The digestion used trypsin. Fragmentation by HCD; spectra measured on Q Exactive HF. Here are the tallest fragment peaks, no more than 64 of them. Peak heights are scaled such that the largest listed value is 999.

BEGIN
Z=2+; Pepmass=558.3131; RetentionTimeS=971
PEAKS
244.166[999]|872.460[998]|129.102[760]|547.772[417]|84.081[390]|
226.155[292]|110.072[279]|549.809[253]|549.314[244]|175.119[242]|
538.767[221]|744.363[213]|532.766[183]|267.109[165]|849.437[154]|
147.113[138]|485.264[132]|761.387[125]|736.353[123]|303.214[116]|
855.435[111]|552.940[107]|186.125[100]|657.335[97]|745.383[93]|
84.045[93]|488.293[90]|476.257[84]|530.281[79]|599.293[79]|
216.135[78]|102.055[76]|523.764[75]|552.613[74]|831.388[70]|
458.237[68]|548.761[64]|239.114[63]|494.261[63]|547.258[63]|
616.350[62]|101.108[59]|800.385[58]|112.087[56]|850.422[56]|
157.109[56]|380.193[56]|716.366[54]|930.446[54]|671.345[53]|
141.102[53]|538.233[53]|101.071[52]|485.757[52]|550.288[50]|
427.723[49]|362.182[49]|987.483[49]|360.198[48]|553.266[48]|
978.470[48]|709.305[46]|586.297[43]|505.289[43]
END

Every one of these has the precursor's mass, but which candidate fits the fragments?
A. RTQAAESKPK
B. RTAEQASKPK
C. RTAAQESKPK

Choice B, RTAEQASKPK. Matched b and y ions per candidate: 6 for A, 8 for B and 6 for C.

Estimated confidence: 0.99
Fragment ions: 84.045: Imm-E-H2O; 84.081: Imm-K-NH3; 101.071: Imm-Q; 101.108: Imm-K; 102.055: Imm-E; 112.087: Imm-R-NH3; 129.102: y1-H2O; 147.113: y1; 226.155: y2-H2O; 244.166: y2; 458.237: b4; 476.257: b9-H2O^2; 485.264: b9^2; 586.297: b5; 657.335: b6; 716.366: a7; 744.363: b7; 855.435: b8-NH3; 872.460: b8